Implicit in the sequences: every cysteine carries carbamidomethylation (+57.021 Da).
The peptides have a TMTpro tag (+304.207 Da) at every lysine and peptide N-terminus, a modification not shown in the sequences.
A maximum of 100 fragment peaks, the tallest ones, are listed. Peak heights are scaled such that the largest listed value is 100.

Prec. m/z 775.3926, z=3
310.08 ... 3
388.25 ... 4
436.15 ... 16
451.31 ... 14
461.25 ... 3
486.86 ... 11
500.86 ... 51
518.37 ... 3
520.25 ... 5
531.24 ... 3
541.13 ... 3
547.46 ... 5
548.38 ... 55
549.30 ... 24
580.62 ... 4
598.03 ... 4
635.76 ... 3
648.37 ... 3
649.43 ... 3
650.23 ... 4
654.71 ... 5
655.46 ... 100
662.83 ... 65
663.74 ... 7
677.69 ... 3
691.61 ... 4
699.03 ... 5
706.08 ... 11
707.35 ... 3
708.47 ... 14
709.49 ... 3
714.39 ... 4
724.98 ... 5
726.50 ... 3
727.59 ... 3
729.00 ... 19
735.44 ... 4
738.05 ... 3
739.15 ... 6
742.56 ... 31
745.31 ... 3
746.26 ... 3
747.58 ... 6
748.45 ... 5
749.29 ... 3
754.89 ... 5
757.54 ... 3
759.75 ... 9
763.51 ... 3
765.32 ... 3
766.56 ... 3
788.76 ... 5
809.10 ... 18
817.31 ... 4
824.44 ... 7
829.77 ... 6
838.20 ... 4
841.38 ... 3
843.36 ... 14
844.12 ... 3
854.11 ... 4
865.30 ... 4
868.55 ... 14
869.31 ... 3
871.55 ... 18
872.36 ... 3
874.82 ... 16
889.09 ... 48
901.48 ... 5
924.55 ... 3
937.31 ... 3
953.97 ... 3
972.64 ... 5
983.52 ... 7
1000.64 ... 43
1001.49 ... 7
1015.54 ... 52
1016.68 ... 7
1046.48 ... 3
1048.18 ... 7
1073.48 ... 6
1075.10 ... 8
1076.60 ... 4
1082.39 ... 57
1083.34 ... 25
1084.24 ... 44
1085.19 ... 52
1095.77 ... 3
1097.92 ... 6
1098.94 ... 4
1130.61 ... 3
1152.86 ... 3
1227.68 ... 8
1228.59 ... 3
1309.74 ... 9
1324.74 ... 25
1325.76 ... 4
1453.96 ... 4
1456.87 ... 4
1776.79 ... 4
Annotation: 451.31 = y1, 708.47 = y3, 868.55 = y4, 1015.54 = y5, 1130.61 = y6, 1227.68 = y7, 1324.74 = y8, 662.83 = y8++, 742.56 = b4, 871.55 = b5, 436.15 = b5++, 1000.64 = b6, 500.86 = b6++, 598.03 = b8++, 1309.74 = b9, 655.46 = b9++, 1456.87 = b10, 729.00 = b10++, 809.10 = b11++, 972.64 = a6, 548.38 = b2 or y2, 889.09 = y12++ or b12++, 709.49 = y3 iso1, 872.36 = b5 iso1, 1001.49 = b6 iso1, 1016.68 = y5 iso1, 1228.59 = y7 iso1, 1325.76 = y8 iso1
Leading candidate: RSPPEEPPDFCCPK
Probability correct: 0.99
Also possible: none in contention
Modified residues: only the fixed ones | Cleavages seen: 9 of 13 | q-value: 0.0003 | From protein: NF-kappa-B essential modulator (IKBKG, Q9Y6K9) | Position in protein: 386-399 | Organism: Homo sapiens | Observed mass: 2323.156 Da | Order taken from the database: R1-P4, C12-P13

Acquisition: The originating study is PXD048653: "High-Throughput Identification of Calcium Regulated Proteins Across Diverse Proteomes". Organism of origin: Homo sapiens. The sample: strain: HEK293T; material: cell lysate, soluble fraction after heating; treatment: thermal gradient 42-62 °C (PISA); fraction: 2. The proteins were cleaved with trypsin. Fragment spectra were generated by CID and measured on Orbitrap Eclipse. Low-resolution MS/MS; allow 0.5 m/z on fragment masses.